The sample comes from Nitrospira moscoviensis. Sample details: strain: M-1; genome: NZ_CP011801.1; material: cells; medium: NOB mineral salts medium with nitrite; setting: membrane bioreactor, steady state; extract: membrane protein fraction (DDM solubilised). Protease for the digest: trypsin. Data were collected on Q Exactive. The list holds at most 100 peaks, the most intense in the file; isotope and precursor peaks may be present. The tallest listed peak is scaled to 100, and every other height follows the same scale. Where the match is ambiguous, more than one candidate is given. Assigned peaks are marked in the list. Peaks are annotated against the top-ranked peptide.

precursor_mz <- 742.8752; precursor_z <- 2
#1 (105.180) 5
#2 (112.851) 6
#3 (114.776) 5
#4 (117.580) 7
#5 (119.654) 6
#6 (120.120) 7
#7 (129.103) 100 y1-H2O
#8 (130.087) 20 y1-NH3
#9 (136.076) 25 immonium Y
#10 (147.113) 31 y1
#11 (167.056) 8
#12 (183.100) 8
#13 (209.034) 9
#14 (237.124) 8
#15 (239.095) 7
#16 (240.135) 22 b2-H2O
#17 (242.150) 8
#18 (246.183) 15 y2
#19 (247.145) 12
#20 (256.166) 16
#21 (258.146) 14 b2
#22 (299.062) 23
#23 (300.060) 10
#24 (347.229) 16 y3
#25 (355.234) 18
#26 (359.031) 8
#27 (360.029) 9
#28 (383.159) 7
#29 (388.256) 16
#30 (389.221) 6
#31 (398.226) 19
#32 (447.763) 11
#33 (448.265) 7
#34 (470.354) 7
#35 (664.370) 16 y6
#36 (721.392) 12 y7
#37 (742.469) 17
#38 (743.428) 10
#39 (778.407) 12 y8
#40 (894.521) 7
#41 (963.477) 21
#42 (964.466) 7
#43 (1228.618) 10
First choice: KETYGQGGPGYTVK 99%
Elemental formula: C66H101N17O22; Intensity explained: 46%; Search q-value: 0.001; Taxon: Nitrospira moscoviensis; Observed mass: 1483.736 Da